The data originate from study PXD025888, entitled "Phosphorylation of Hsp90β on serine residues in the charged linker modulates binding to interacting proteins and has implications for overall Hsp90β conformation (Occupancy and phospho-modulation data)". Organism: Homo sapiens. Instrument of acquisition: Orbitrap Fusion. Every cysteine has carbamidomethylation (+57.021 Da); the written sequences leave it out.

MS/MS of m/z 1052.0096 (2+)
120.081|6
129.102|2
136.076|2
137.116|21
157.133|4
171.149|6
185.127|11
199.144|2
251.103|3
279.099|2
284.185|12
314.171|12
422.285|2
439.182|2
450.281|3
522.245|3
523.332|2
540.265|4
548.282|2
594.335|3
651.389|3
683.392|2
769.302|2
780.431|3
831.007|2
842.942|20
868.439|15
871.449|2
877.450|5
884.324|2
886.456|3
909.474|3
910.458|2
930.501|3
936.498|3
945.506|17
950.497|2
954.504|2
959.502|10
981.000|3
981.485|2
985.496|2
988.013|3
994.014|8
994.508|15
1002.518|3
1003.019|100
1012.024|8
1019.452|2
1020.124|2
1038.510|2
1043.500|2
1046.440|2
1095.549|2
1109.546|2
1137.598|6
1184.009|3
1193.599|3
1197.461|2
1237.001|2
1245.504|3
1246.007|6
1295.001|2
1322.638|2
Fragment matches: 185.127 y1+, 314.171 y2+, 540.265 y4+, 683.392 b6-H3PO4+, 842.942 y14++, 868.439 y7+, 877.450 y15-H3PO4++, 945.506 y16-H3PO4++, 985.496 y16-H2O++, 994.508 y16++, 1003.019 p-H3PO4++, 1043.500 p-NH3++, 1137.598 b10-H3PO4+, 1193.599 y10+, 1322.638 y11+
Suggested sequence: DK[Label:13C(6)15N(2)]S[Phospho]PVR[Label:13C(6)15N(4)]EPIDNLTPEER[Label:13C(6)15N(4)], probability 99%
Modified residues: a heavy SILAC label on K2, phosphorylation on S3, a heavy SILAC label on R6 and a heavy SILAC label on R17
Elemental formula: C66[13C]18H140N15[15N]10O34P
Protein: RNA-binding protein 39 (RBM39, Q14498)
Taxon: Homo sapiens
Precursor neutral mass: 2102.005 Da
Order not fixed by the main ion series: K2-S3, P4-R6, P8-D10, N11-T13, P14-E15